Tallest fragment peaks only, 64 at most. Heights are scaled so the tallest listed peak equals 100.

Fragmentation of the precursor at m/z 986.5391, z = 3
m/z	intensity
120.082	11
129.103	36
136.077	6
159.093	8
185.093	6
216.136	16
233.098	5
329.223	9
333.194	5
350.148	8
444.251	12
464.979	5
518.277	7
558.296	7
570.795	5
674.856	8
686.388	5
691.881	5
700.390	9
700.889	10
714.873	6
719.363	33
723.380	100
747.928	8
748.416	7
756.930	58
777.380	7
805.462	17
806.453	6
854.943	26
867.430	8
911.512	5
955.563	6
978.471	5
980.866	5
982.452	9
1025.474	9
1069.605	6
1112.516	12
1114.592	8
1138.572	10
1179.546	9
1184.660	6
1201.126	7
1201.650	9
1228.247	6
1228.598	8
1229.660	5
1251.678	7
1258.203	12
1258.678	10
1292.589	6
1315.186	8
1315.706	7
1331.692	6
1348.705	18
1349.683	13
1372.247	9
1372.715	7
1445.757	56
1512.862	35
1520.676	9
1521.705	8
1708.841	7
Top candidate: SKIDGGPPDYKKLLPPIITENYGQWK
Probability: 0.90
Modifications: none; Calculated mass: 2956.5698 Da; Share of listed intensity explained: 62%; Cleavages seen: 12 of 25; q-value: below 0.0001; Species: Acididesulfobacillus acetoxydans; Neutral mass: 2956.595 Da; Order taken from the database: S1-K2, P7-D9, Y10-L13, P16-I17, T19-Y22, G23-Q24, W25-K26
Assigned peaks:
  129.10 y1-18
  136.08 immonium Y
  159.09 immonium W
  216.14 b2
  329.22 b3
  333.19 y2
  444.25 b4
  518.28 y4
  558.30 b6
  570.80 b11-18^2
  674.86 y11^2
  691.88 b13-17^2
  700.39 b13^2
  700.89 b13^2 M+1
  714.87 y12-17^2
  723.38 y12^2
  747.93 b14-18^2
  748.42 b14-17^2
  756.93 b14^2
  805.46 b15^2
  867.43 b9
  955.56 y16-18^2
  980.87 parent-17^3
  1025.47 y8
  1138.57 y9
  1315.19 y23^2
  1331.69 y11-17
  1348.71 y11
  1445.76 y12
  1512.86 b14

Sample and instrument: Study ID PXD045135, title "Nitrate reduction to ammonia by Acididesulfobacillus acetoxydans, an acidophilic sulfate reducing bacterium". In terms of species, the sample is from Acididesulfobacillus acetoxydans. Sample conditions: strain: DSM 29876; material: cells; medium: anoxic basal medium with glycerol and yeast extract; time: mid-exponential phase; treatment: sulfate as electron acceptor (20 mM sulfate). Enzyme used for proteolysis: trypsin. Recorded with HCD fragmentation (instrument: Orbitrap Exploris 480).